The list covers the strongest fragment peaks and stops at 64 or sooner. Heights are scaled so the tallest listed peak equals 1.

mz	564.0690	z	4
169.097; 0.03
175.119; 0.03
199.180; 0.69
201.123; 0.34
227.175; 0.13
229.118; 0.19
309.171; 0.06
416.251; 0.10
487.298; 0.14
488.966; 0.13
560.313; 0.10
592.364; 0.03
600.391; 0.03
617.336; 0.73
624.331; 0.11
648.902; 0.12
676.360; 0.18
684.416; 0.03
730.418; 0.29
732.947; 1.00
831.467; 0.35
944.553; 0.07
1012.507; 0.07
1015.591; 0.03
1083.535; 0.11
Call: LLGVC[Carbamidomethyl]FGHQLLALTLGGKAER
Assignment confidence: 0.99
Modified residues: carbamidomethylation on C5; Molecular formula: C101H169N29O27S; Monoisotopic mass: 2252.2463 Da; Precursor error: +0.2 ppm; Share of listed intensity explained: 56%; Cleavages seen: 10 of 20; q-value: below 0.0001; From protein: Glutamine amidotransferase, class I (PP_1842, Q88LT5); Protein positions: 94-114; Protein's organism: Pseudomonas putida; Measured neutral mass: 2252.247 Da; Residues whose order the peaks leave open: G3-V4, C5-Q9, G17-E20
Fragment matches:
ion	m/z
y1+	175.119
a2+	199.180
b2+	227.175
y6++	309.171
y5+	560.313
y6+	617.336
y17+++	624.331
y19+++	676.360
y7+	730.418
y8+	831.467
y9+	944.553
b9+	1012.507
y10+	1015.591

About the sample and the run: Sample from Pseudomonas putida KT2440. Experimental condition: strain: PaW85 (KT2440 isogenic); material: whole cells; genotype: truA deletion; medium: M9 glucose + casamino acids; time: mid-log phase. The digesting enzyme was trypsin. Measurements were performed with LTQ Orbitrap XL as the instrument.